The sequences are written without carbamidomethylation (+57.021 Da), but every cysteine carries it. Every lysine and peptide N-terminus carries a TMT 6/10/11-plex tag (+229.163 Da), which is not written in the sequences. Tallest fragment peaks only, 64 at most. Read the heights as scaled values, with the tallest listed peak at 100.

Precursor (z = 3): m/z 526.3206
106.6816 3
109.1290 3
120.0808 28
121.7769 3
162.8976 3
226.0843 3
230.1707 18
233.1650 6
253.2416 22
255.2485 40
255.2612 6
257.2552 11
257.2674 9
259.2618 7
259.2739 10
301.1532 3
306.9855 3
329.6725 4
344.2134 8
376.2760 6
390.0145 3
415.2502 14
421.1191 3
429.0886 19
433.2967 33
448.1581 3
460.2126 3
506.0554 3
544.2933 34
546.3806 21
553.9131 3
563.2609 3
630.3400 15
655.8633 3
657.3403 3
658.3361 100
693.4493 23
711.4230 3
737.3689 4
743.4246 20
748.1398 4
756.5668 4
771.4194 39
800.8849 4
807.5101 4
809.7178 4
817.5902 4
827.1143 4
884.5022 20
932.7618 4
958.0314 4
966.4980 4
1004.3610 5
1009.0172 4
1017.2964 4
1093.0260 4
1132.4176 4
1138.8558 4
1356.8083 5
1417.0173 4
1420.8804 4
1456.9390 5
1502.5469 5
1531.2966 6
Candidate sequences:
#1 NAENILFIGK | toss-up, 50%
#2 NAENLLFIGK | toss-up, 50%
Fragment assignments for the first candidate: y1 = 376.2760; y2 = 433.2967; y3 = 546.3806; y4 = 693.4493; b1 = 344.2134; b2 = 415.2502; b3 = 544.2933; b4 = 658.3361; b5 = 771.4194; b6 = 884.5022; a4 = 630.3400; a5 = 743.4246; immonium F = 120.0808; whole tag = 230.1707

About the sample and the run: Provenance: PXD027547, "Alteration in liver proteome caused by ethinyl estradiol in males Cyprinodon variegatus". Taxon: Cyprinodon variegatus. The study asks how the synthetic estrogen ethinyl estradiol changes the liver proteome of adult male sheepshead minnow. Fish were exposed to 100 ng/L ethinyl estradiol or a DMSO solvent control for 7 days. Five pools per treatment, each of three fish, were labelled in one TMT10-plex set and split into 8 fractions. The sample: run type: fraction series; material: liver; sex: male; TMT mix: 5 ethinyl estradiol 100 ng/L pools and 5 solvent control (DMSO) pools; time: 7 days exposure. Peptides were produced with trypsin as the protease. The measurements were made on LTQ Orbitrap Elite.